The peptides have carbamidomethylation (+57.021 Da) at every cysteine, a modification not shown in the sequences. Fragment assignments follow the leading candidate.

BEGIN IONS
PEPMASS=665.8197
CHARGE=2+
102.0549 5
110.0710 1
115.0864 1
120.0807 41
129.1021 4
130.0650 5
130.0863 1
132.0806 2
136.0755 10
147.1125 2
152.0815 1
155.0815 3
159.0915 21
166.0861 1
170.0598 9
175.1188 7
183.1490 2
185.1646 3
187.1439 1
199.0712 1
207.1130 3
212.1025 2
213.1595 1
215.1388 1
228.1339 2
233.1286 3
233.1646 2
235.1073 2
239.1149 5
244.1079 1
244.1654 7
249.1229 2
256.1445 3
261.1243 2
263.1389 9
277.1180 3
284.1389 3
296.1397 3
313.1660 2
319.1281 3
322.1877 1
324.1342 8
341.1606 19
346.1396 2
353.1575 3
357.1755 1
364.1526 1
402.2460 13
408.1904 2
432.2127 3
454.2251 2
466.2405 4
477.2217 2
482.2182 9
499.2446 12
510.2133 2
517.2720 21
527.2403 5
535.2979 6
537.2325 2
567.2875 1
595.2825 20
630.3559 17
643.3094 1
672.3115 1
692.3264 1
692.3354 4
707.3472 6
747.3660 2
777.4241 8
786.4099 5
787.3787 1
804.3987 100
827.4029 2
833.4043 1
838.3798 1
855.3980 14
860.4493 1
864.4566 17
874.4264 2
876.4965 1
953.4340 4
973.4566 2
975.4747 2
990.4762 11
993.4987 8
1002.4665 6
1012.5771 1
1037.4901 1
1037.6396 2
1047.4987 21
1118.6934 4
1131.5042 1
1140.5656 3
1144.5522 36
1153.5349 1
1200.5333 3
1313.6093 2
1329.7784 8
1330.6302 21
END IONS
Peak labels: y1 = 175.1188; y2 = 322.1877; y4 = 535.2979; y6 = 707.3472; y7 = 804.3987; y8 = 990.4762; y9 = 1047.4987; y10 = 1144.5522; b2 = 284.1389; b3 = 341.1606; b4 = 527.2403; y7-NH3 = 787.3787; y8-NH3 = 973.4566; a2 = 256.1445; a3 = 313.1660; a4 = 499.2446; parent = 1330.6302; PG internal = 155.0815; GW internal = 244.1079; immonium F = 120.0807; immonium W = 159.0915
Ranked matches: {"WPGWPGDNVFR": "very strong, 99%"}
Molecular formula: C64H83N17O15 | Precursor mass error: -0.5 ppm | Observed mass: 1329.625 Da | Stretches of unproven order: G6-D7, N8-V9

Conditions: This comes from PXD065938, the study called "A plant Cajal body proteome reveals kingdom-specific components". Sample origin: Nicotiana benthamiana. Sample conditions: material: leaf nuclear fractions and isolated Cajal bodies; extract: fluorescence-activated sorted nuclei and particles, crosslink reversed; method: label-free, Orbitrap Exploris 480, top20 HCD; pooled peak list. Digested with trypsin. Fragments with a clear isotope pattern were recalculated as singly charged ions.